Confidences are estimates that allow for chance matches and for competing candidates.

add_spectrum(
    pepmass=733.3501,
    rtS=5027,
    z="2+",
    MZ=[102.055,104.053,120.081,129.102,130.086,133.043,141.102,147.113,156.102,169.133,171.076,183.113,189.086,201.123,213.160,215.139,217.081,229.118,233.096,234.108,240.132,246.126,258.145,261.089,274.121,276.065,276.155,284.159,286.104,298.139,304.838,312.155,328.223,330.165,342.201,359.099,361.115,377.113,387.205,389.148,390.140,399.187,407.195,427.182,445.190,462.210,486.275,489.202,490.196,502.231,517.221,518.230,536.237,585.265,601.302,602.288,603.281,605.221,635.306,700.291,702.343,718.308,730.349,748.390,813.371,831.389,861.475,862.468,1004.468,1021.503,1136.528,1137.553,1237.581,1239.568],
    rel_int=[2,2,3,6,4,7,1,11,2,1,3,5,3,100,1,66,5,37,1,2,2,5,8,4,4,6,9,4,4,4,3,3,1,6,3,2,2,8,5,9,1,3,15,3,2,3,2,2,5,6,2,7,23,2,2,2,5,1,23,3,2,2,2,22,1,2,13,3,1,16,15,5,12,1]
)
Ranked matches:
1. DLTDC[Carbamidomethyl]LLVEMEK [99%]
Modifications: carbamidomethylation on C5; Elemental formula: C61H104N14O23S2; Theoretical neutral mass: 1464.6840 Da; Backbone bonds with an ion: 10 of 11; Protein: Cytochrome P450 2E1 (CYP2E1, P05181); Taxon: Homo sapiens; Observed mass: 1464.686 Da; Order taken from the database: D1-L2
Fragment assignments:
- imm E, 102.06
- imm M, 104.05
- y1-H2O, 129.10
- y1-NH3, 130.09
- imm C(cam), 133.04
- y1, 147.11
- int TD-CO, 189.09
- a2, 201.12
- int LV, 213.16
- int LT, 215.14
- int TD, 217.08
- b2, 229.12
- int EM-CO, 233.10
- int C[Carbamidomethyl]L-CO, 246.13
- y2-H2O, 258.15
- int EM, 261.09
- int C[Carbamidomethyl]L, 274.12
- int DC[Carbamidomethyl], 276.07
- y2, 276.16
- b3-H2O, 312.16
- b3, 330.17
- int LVE, 342.20
- int TDC[Carbamidomethyl]-H2O, 359.10
- int TDC[Carbamidomethyl], 377.11
- int C[Carbamidomethyl]LL, 387.21
- int DC[Carbamidomethyl]L, 389.15
- y3, 407.20
- b4-H2O, 427.18
- b4, 445.19
- int C[Carbamidomethyl]LLV, 486.28
- int VEME, 489.20
- int LTDC[Carbamidomethyl], 490.20
- int DC[Carbamidomethyl]LL, 502.23
- y4-H2O, 518.23
- y4, 536.24
- b5, 605.22
- y5, 635.31
- b6-H2O, 700.29
- b6, 718.31
- y6, 748.39
- b7, 831.39
- y7, 861.48
- y8-NH3, 1004.47
- y8, 1021.50
- y9, 1136.53
- y10, 1237.58

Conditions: The sample originates from Homo sapiens. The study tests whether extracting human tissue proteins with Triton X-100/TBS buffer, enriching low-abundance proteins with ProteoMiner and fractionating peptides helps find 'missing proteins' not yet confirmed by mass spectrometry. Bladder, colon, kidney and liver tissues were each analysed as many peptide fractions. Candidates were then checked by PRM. Recorded for this sample: material: liver tissue; method: LC-MS/MS, Q Exactive HF. Enzymatic digestion was performed using trypsin. Precursors were fragmented using HCD.